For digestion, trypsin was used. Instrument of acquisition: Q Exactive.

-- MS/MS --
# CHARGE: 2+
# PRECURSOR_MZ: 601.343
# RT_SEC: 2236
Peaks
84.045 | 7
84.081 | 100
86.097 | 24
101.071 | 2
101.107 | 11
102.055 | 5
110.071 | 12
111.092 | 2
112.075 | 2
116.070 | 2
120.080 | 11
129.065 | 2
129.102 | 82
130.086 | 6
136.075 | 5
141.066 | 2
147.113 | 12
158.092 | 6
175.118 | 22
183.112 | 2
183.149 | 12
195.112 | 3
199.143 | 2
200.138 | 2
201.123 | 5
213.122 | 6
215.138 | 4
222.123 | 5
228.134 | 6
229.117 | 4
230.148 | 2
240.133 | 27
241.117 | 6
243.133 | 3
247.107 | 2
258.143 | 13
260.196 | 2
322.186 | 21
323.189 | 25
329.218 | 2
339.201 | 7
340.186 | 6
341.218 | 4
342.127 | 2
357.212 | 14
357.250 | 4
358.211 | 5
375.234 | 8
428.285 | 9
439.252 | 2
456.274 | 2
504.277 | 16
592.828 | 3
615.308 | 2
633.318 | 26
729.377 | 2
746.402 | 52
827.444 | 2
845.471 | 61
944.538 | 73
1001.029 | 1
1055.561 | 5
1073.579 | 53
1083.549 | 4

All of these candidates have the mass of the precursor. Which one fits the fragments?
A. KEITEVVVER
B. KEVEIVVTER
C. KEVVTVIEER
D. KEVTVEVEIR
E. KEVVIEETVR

E = KEVVIEETVR. Matched b and y ions stand at 4 for A, 7 for B, 8 for C, 6 for D and 11 for E.

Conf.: 0.99
Marked peaks:
84.05  imm(E-H2O)
84.08  imm(K-NH3)
86.10  imm(L/I)
101.11  a1+
102.06  imm(E)
158.09  y1-NH3+
175.12  y1+
183.11  int. TV-H2O
199.14  int. VV
201.12  int. TV
215.14  int. IE-CO
229.12  int. EV
230.15  a2+
240.13  b2-H2O+
241.12  b2-NH3+
243.13  int. IE
258.14  b2+
329.22  a3+
339.20  b3-H2O+
340.19  b3-NH3+
357.21  b3+
358.21  y3-NH3+
375.23  y3+
439.25  b4-NH3+
504.28  y4+
592.83  precursor-NH3++
615.31  y5-H2O+
633.32  y5+
729.38  y6-NH3+
746.40  y6+
827.44  b7+
845.47  y7+
944.54  y8+
1055.56  y9-H2O+
1073.58  y9+